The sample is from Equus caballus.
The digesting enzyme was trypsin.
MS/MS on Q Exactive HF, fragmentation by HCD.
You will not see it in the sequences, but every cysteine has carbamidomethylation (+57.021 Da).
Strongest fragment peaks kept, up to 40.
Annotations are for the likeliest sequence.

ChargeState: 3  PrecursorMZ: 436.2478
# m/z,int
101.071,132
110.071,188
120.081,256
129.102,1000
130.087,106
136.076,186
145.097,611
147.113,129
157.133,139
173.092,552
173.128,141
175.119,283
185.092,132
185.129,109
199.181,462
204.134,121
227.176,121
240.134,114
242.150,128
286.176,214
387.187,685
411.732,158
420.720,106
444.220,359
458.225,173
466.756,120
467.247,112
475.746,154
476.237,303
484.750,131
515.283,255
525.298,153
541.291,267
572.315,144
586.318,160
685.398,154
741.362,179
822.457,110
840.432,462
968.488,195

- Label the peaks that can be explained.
  175.119 = y1 | 444.220 = y4 | 572.315 = y5 | 685.398 = y6 | 822.457 = y7 | 411.732 = y7^2+ | 525.298 = y9^2+ | 466.756 = y8-H2O^2+ | 467.247 = y8-NH3^2+ | 240.134 = b3-H2O | 101.071 = imm. Q | 110.071 = imm. H

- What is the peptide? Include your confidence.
    GSLVQHLKPGDR (0.99)

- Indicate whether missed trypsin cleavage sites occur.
  No, none.

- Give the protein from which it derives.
  Sorbitol dehydrogenase (SORD, A0A9L0SY64), residues 157 to 168.

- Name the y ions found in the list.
  y1, y4, y5, y6, y7 and y9.